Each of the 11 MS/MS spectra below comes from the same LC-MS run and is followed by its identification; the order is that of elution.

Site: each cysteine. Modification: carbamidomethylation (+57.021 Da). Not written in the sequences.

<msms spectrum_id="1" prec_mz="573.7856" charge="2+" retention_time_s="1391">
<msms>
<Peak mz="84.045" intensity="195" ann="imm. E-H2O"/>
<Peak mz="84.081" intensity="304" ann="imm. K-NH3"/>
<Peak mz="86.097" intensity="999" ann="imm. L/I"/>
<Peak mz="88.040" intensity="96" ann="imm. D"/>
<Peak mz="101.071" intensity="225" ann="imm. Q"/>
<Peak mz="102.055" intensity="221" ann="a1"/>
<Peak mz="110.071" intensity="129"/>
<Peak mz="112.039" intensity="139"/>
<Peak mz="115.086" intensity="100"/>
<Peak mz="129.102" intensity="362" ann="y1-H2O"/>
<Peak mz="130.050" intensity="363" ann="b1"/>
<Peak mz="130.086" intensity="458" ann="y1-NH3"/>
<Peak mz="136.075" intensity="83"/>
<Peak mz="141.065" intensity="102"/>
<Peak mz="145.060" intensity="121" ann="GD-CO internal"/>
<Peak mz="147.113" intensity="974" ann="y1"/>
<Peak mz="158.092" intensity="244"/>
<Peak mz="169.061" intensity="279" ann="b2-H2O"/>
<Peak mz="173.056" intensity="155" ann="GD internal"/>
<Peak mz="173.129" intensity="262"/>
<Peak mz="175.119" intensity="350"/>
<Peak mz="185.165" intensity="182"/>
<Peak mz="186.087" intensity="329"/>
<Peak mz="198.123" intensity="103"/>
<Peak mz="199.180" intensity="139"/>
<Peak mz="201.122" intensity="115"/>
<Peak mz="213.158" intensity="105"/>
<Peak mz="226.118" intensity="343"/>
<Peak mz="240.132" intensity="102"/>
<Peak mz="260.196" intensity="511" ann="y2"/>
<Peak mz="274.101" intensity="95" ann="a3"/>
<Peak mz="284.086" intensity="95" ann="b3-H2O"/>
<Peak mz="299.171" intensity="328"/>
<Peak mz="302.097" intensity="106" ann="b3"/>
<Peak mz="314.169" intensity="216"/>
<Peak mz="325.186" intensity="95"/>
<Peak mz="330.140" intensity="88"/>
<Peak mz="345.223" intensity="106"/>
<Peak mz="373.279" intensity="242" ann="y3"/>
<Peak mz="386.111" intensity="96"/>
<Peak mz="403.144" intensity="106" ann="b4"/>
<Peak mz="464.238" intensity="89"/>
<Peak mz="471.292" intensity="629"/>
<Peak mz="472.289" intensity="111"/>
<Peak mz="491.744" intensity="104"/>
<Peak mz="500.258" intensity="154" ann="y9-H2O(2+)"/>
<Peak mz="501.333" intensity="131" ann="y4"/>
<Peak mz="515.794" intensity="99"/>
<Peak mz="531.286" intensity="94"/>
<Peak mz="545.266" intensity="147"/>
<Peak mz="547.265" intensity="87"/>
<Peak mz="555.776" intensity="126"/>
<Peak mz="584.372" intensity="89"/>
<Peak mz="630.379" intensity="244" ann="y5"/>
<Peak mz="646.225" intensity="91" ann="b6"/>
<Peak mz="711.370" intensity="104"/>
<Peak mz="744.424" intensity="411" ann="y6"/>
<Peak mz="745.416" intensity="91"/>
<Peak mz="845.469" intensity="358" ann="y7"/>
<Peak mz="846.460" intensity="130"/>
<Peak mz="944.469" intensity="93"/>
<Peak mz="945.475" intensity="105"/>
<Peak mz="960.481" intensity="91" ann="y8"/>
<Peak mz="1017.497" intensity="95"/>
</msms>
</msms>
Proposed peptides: {"(+42.01)-SGDTNEQLLK": 0.99}
Error: +0.2 ppm

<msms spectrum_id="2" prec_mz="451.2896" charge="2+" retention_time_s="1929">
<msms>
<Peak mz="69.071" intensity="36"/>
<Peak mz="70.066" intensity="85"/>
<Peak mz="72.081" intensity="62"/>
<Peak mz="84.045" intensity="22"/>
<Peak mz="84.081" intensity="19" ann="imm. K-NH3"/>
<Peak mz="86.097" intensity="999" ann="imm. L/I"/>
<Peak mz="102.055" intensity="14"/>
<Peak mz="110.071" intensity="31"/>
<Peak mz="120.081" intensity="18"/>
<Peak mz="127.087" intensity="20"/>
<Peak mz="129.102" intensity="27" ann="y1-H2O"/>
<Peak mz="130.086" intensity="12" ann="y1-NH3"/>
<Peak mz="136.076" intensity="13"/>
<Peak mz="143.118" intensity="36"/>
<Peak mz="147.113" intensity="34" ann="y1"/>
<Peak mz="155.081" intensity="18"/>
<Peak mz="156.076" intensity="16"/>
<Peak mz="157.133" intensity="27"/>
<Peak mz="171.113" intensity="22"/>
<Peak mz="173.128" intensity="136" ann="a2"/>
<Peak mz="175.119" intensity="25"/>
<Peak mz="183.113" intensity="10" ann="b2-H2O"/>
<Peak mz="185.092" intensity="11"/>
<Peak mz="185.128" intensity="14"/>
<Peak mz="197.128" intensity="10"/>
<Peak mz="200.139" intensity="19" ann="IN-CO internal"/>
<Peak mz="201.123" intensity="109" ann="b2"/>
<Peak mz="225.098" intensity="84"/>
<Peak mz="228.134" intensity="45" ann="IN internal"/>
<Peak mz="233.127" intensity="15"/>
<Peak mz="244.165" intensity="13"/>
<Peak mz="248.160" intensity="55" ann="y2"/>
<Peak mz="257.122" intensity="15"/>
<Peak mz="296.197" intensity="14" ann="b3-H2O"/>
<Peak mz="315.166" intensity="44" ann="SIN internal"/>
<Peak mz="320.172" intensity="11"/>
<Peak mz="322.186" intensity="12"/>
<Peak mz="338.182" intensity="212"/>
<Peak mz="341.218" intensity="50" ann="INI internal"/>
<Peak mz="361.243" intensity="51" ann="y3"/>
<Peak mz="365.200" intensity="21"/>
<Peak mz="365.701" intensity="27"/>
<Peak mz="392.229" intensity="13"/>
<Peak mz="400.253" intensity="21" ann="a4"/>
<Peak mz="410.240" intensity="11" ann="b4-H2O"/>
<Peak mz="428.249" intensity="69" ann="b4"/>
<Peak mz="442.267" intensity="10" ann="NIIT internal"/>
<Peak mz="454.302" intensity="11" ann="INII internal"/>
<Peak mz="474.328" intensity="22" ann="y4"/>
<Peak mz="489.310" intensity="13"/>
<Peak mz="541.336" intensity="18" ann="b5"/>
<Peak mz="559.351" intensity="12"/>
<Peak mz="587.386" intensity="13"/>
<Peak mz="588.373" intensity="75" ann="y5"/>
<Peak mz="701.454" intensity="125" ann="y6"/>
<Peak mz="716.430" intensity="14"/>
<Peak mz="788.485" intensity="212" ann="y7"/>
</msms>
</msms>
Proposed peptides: {"ISINIITK": 0.99}
Error: +0.3 ppm

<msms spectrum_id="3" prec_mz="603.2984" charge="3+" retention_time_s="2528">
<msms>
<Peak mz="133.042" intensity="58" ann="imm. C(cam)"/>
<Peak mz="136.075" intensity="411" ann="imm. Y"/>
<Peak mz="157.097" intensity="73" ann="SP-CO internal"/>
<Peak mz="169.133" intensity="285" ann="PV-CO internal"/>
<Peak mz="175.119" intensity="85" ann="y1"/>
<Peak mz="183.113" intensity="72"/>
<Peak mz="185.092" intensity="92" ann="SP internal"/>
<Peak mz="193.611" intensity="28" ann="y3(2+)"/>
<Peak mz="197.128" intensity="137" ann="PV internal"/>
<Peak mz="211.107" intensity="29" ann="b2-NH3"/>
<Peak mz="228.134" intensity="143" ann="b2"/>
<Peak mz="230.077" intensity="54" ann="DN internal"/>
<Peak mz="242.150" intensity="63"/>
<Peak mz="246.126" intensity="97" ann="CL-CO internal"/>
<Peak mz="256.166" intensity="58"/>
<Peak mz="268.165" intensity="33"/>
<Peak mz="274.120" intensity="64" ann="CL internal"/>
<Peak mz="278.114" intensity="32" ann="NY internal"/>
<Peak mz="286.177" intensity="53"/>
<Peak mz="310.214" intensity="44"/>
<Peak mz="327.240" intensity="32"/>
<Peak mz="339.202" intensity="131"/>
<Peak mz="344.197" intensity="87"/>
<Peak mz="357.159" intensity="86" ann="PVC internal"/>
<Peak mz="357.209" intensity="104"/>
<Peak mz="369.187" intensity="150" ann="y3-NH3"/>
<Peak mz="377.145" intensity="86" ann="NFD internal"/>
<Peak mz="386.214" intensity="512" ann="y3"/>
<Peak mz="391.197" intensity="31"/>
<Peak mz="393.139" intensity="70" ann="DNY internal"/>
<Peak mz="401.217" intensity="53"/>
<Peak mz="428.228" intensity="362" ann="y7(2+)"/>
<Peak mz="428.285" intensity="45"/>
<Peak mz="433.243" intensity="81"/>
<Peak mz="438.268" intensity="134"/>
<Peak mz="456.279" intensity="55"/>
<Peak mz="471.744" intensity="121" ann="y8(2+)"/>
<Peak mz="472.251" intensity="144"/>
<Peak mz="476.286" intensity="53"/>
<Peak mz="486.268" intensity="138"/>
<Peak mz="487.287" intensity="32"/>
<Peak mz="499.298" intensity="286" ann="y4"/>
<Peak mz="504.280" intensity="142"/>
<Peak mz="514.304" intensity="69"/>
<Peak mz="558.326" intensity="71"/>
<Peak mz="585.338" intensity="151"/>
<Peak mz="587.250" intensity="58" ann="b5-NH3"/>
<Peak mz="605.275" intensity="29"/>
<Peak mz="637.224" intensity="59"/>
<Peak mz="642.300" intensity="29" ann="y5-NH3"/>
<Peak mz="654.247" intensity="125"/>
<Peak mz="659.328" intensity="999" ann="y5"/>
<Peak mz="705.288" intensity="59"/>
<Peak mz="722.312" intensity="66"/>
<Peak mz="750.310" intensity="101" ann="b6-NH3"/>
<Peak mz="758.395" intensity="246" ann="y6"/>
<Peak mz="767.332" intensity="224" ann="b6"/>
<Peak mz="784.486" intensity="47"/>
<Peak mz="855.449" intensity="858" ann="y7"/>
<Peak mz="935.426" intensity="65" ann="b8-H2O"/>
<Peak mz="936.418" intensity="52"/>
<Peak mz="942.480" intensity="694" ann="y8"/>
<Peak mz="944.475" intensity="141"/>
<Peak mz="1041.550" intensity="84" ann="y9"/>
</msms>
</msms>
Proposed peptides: {"INFDNYVSPVCLPNR": 0.99}
Error: +0.6 ppm

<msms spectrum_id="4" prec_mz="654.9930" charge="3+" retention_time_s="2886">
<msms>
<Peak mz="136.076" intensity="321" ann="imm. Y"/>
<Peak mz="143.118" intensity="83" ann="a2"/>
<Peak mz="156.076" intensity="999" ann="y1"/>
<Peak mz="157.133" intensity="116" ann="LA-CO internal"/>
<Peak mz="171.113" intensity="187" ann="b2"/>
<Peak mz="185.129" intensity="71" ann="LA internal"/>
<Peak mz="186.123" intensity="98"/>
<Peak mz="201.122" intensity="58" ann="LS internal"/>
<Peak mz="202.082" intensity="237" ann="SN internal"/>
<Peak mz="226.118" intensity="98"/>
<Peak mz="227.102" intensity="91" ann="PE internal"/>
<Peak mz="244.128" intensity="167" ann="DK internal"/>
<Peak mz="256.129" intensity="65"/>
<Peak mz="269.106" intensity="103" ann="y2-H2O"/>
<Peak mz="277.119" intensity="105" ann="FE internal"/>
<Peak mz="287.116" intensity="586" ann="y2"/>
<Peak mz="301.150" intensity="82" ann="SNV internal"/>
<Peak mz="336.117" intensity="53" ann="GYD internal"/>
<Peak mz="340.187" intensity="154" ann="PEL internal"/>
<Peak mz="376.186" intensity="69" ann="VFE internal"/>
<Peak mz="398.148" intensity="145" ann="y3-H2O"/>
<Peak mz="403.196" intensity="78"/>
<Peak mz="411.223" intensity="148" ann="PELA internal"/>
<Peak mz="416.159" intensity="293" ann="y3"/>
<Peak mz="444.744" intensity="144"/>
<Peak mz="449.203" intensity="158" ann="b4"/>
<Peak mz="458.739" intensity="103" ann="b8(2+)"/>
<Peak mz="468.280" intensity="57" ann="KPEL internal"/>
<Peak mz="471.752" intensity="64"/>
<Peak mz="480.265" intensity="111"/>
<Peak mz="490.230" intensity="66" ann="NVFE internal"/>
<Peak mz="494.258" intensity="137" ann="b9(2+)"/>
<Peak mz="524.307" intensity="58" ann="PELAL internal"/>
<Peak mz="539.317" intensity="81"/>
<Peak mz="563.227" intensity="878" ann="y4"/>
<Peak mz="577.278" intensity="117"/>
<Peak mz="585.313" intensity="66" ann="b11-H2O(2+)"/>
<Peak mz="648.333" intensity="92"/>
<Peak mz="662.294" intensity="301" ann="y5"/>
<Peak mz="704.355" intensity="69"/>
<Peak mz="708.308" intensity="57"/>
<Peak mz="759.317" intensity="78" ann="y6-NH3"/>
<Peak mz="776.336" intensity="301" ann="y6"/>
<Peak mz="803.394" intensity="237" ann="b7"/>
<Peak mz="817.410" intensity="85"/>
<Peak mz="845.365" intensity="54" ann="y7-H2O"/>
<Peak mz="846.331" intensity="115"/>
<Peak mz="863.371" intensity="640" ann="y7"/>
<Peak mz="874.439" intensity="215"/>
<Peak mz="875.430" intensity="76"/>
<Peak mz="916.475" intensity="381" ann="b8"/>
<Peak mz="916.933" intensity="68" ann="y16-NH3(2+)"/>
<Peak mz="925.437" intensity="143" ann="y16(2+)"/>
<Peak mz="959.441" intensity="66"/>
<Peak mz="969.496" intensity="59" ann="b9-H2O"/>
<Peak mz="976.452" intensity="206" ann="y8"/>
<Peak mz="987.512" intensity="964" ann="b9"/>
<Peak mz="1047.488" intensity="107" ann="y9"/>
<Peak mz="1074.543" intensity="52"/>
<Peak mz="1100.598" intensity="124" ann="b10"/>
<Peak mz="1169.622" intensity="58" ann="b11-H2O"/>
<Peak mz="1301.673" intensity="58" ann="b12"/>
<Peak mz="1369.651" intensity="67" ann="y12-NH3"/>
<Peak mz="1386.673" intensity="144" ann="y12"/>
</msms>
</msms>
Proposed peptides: {"LGYDKPELALSNVFEMH": 0.99}
Error: +0.7 ppm

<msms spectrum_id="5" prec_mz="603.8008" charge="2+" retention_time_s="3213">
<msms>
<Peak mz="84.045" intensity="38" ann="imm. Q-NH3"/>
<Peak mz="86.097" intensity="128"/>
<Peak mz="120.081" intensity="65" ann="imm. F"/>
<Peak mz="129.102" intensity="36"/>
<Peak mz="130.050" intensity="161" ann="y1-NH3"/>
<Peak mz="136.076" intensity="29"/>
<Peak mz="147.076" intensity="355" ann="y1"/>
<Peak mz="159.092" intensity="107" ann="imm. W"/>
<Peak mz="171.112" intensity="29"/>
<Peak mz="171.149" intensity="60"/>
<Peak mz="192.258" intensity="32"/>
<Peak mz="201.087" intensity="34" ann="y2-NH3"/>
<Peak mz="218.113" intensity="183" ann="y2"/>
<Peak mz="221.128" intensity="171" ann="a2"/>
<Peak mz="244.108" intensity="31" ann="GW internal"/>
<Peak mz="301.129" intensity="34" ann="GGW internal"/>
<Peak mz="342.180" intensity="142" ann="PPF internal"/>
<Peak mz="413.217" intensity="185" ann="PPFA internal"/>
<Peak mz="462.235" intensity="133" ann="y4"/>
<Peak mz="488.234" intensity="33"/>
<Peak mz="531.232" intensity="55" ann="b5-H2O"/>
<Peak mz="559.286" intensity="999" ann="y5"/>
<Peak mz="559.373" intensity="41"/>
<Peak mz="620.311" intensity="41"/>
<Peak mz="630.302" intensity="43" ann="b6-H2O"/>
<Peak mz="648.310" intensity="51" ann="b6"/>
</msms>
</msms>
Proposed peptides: {"TFGGWVPPFAQ": 0.90}
Error: +0.1 ppm

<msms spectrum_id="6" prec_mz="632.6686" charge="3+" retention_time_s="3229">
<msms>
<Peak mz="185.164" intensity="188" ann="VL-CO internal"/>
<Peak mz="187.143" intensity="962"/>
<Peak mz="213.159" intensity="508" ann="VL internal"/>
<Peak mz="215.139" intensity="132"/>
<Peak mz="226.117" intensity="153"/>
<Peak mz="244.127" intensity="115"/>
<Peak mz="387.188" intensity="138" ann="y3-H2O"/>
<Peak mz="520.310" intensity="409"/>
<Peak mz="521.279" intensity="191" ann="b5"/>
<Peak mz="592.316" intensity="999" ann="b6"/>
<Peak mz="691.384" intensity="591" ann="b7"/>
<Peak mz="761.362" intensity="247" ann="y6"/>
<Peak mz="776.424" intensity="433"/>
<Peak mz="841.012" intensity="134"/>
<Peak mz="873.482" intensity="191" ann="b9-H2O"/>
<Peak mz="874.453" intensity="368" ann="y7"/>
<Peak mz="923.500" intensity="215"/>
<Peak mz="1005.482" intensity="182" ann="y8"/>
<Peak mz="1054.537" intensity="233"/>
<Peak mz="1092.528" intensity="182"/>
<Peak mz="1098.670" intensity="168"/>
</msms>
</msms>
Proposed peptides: {"HLAAQAVLSMLQEVEEK": 0.90}
Error: +0.9 ppm

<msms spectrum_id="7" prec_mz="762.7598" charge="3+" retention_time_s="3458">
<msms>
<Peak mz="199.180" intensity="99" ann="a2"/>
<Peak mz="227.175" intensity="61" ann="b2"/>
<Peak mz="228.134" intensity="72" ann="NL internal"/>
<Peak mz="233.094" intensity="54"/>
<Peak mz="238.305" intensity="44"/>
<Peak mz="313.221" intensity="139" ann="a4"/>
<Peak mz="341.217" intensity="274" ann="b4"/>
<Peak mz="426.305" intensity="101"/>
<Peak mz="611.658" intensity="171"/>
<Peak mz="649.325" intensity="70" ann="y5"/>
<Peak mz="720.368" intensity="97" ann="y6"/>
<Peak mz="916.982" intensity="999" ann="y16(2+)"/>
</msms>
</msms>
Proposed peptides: {"ILGGIPPLVNLLNHDAPDVYR": 0.90}
Error: +1.9 ppm

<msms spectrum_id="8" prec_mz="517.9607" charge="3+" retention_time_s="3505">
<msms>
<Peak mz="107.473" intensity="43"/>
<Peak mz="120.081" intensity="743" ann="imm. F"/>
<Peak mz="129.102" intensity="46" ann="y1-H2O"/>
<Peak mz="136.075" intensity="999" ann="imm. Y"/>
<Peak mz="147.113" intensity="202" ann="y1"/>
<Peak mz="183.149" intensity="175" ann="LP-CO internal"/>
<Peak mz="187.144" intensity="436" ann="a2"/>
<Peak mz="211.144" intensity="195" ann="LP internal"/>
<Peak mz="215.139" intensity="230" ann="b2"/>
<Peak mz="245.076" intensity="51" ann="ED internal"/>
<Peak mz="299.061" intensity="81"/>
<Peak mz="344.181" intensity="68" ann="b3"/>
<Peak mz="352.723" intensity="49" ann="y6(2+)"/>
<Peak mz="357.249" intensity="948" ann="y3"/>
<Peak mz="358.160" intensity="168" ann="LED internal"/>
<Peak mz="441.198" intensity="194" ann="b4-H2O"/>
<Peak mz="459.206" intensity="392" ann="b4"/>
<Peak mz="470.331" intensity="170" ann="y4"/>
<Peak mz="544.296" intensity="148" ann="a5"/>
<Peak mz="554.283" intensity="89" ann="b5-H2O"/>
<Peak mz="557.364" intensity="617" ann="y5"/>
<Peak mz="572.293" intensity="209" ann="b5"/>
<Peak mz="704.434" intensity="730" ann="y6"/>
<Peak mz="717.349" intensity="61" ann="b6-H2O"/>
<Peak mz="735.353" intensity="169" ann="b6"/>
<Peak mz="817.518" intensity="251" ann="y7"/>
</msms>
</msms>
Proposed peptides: {"TLEDIYLFSLPIK": 0.99}
Error: +0.4 ppm

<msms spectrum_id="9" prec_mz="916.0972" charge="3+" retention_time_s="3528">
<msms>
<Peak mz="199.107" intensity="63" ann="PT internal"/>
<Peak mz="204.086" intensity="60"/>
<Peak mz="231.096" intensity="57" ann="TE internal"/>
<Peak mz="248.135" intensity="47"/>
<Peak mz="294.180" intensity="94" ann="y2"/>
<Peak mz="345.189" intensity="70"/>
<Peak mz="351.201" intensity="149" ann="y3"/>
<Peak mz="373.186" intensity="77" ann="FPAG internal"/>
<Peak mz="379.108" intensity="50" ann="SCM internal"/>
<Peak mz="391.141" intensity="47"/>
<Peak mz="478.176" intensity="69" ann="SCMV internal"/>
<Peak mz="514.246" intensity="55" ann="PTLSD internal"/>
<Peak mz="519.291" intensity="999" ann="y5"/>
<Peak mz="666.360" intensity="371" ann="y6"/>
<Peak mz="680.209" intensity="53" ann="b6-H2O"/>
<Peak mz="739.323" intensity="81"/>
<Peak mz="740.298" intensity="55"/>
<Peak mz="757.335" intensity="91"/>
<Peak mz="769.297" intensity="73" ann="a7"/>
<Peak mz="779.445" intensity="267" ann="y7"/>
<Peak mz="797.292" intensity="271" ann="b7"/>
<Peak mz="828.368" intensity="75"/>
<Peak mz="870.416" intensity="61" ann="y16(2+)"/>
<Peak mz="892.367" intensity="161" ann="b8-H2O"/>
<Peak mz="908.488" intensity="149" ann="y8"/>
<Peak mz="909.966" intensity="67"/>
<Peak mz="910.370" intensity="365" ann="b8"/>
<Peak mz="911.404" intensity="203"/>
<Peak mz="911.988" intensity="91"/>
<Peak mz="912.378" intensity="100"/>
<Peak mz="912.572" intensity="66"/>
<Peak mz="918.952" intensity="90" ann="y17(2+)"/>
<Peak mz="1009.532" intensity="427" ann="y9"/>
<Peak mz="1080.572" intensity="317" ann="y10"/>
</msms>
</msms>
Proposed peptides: {"FGDSCMVLPTLSDNEATELFPAGFK": 0.90}
Error: +1.2 ppm

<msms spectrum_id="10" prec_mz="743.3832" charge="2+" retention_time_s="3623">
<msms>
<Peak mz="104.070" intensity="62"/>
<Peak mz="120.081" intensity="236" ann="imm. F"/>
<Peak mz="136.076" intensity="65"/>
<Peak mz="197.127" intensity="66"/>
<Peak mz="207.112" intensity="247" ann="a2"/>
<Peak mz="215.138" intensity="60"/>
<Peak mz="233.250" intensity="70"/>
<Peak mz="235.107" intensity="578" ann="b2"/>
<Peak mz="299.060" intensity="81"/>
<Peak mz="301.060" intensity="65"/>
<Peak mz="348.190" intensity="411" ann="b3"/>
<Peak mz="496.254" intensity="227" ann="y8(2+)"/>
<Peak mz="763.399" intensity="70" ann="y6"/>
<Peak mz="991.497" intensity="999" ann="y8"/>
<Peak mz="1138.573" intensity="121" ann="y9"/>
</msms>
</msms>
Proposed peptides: {"SFLFPMFEIQAR": 0.90}
Error: +2.2 ppm

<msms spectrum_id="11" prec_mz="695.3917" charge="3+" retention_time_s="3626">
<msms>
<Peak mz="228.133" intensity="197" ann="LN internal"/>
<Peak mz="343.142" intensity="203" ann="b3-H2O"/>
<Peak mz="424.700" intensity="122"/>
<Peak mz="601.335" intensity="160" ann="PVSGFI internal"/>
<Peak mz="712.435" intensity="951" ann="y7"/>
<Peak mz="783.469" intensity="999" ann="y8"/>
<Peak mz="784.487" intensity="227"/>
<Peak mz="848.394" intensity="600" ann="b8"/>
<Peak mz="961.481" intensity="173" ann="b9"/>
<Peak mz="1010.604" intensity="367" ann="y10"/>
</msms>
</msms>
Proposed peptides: {"CSLPVSGFILNIAGPNLAIK": 0.90}
Error: +1.6 ppm

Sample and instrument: This one is from Nezara viridula. Conditions of this sample: material: salivary glands; sex and stage: mature female; extract: soluble protein extract, trypsin digest. Enzymatic digestion was performed using trypsin. Data were collected on Q Exactive Plus.